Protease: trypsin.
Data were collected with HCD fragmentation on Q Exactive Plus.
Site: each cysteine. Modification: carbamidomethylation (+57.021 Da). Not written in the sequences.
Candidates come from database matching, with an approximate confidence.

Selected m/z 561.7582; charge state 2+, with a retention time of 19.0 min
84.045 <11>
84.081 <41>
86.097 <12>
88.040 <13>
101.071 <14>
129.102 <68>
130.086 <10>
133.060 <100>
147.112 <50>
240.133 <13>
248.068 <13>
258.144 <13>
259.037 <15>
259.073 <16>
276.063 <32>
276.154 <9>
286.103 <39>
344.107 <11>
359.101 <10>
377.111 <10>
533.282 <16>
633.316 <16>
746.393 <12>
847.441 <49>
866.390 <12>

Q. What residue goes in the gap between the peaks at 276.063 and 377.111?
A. Difference 101.048, in line with threonine (T) (residue mass 101.048).

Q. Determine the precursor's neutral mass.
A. Neutral mass: 1121.502 Da; formula: (m/z − 1.00728) × 2.

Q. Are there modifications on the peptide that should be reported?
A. No, none to report.

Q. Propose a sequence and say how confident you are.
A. {"DCTLDNKEK": "99%"}

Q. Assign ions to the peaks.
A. 84.05 = Imm-E-H2O | 84.08 = Imm-K-NH3 | 86.10 = Imm-L/I | 88.04 = a1 | 129.10 = y1-H2O | 130.09 = y1-NH3 | 147.11 = y1 | 248.07 = a2 | 258.14 = y2-H2O | 276.06 = b2 | 276.15 = y2 | 359.10 = b3-H2O | 377.11 = b3 | 633.32 = y5 | 746.39 = y6 | 847.44 = y7